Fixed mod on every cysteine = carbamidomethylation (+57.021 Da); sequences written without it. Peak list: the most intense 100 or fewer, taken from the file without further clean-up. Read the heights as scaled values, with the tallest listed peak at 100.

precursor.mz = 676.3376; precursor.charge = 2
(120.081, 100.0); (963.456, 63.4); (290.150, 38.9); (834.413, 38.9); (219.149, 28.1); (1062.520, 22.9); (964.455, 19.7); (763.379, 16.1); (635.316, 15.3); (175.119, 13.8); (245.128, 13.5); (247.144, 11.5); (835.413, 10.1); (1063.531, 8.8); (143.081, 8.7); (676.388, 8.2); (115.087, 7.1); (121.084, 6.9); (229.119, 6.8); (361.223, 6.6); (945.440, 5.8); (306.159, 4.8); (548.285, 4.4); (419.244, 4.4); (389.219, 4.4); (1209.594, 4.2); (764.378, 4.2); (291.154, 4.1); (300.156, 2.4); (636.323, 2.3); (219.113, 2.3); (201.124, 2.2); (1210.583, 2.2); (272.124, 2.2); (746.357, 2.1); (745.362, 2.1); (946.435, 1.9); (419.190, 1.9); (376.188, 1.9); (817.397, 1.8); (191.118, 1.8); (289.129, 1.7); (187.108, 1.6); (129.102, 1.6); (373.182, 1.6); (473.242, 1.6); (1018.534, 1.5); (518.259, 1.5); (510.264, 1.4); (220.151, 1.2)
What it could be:
1. AAFVEAQSELMR | 99%
Modifications: none
Chemical formula: C58H94N16O19S
Calculated monoisotopic mass: 1350.6602 Da
Bond coverage: 10 of 11
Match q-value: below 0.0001
Precursor neutral mass: 1350.661 Da
Order not shown by the fragments: none
Ion assignments: [(115.087, "a2+"), (120.081, "imm. F"), (121.084, "imm. F isotope"), (143.081, "b2+"), (175.119, "y1+"), (191.118, "AF-CO internal"), (201.124, "VE-CO internal"), (219.113, "AF internal"), (219.149, "FV-CO internal"), (220.151, "FV-CO internal isotope"), (229.119, "VE internal"), (247.144, "FV internal"), (289.129, "y2-NH3+"), (290.150, "b3+"), (291.154, "b3+ isotope"), (300.156, "VEA internal"), (306.159, "y2+"), (361.223, "a4+"), (373.182, "y6-H2O++"), (376.188, "FVE internal"), (389.219, "b4+"), (419.244, "y3+"), (518.259, "b5+"), (548.285, "y4+"), (635.316, "y5+"), (636.323, "y5+ isotope"), (745.362, "y6-H2O+"), (746.357, "y6-NH3+"), (763.379, "y6+"), (764.378, "y6+ isotope"), (834.413, "y7+"), (835.413, "y7+ isotope"), (945.440, "y8-H2O+"), (946.435, "y8-H2O+ isotope"), (963.456, "y8+"), (964.455, "y8+ isotope"), (1062.520, "y9+"), (1063.531, "y9+ isotope"), (1209.594, "y10+")]

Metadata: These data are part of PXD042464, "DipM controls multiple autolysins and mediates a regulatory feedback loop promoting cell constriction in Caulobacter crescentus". Sample from Caulobacter vibrioides. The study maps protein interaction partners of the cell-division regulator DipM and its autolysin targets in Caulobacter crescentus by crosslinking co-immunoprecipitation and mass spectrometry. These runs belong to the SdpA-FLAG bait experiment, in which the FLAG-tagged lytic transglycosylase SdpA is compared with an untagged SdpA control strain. Recorded for this sample: strain: NA1000 derivative; material: cells; extract: anti-FLAG co-immunoprecipitation after formaldehyde crosslinking. enzyme=trypsin. Tandem mass spectra were obtained on Q Exactive Plus by means of HCD fragmentation.